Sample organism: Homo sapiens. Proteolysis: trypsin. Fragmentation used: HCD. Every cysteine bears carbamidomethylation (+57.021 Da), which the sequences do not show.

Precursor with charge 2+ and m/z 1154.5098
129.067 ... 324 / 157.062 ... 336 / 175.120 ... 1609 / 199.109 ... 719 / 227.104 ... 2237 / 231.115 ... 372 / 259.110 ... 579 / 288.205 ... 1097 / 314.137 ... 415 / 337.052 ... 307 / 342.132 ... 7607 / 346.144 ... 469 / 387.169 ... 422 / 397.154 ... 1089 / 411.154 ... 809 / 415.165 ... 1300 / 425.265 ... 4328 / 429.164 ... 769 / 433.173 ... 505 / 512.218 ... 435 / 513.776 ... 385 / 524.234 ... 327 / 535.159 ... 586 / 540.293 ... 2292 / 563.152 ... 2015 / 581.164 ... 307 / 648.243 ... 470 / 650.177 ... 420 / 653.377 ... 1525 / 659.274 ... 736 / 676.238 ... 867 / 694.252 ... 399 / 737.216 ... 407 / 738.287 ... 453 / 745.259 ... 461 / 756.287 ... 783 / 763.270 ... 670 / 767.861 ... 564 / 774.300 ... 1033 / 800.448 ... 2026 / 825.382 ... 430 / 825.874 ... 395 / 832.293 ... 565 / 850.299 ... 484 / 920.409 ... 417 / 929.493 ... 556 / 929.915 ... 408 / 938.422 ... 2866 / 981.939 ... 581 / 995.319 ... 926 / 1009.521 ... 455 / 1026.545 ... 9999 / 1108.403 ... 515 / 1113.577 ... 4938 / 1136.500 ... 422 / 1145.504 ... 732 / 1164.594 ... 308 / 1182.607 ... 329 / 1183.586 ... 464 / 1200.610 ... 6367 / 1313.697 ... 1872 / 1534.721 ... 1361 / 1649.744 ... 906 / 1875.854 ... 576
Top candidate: (+43.01)-QFSSPEDCLSSPEFLDHIR at M+1 (0.50) or (+43.01)-Q(+0.98)FSSPEDCLSSPEFLDHIR (0.40)
The 1 Da shift has two readings: isotope or deamidation.
Observed mass: 2307.005 Da (M+1 peak)
What each peak is (top candidate): [(175.120, "y1"), (288.205, "y2"), (425.265, "y3"), (540.293, "y4"), (653.377, "y5"), (800.448, "y6"), (929.493, "y7"), (1026.545, "y8"), (1113.577, "y9"), (1200.610, "y10"), (1313.697, "y11"), (1009.521, "y8-NH3"), (1182.607, "y10-H2O"), (1183.586, "y10-NH3"), (199.109, "internal-PE-CO"), (227.104, "internal-PE"), (314.137, "internal-SPE"), (342.132, "internal-PED"), (429.164, "internal-SPED")]